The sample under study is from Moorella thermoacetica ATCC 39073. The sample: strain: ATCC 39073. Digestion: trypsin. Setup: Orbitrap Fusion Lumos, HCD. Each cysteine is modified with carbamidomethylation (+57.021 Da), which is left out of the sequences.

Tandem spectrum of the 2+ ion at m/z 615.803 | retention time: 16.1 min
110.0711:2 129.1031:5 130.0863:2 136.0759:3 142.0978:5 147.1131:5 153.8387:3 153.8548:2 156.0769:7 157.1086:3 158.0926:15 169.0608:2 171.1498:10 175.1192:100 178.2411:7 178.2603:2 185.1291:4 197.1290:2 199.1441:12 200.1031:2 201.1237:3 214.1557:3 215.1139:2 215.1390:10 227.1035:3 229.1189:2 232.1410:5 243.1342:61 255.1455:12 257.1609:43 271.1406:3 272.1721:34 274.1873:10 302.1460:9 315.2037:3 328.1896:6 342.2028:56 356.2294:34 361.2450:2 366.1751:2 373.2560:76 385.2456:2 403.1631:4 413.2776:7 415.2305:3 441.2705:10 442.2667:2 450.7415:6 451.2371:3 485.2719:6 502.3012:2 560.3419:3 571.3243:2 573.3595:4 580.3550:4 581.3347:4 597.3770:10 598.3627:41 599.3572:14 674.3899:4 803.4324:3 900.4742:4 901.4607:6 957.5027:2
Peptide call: EGSGPENAQTLK
Conf.: 90%
Competing matches: none
Elemental formula: C50H83N15O21
Calculated monoisotopic mass: 1229.5888 Da
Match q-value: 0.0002
Order not shown by the fragments: E1-S3, A8-Q9, T10-L11
Labelled peaks: y1-H2O+ at 129.10; y1-NH3+ at 130.09; y1+ at 147.11; b2-H2O+ at 169.06; y3+ at 361.25; y8++ at 450.74; y5+ at 560.34; y6+ at 674.39; y7+ at 803.43; y8+ at 900.47; y9+ at 957.50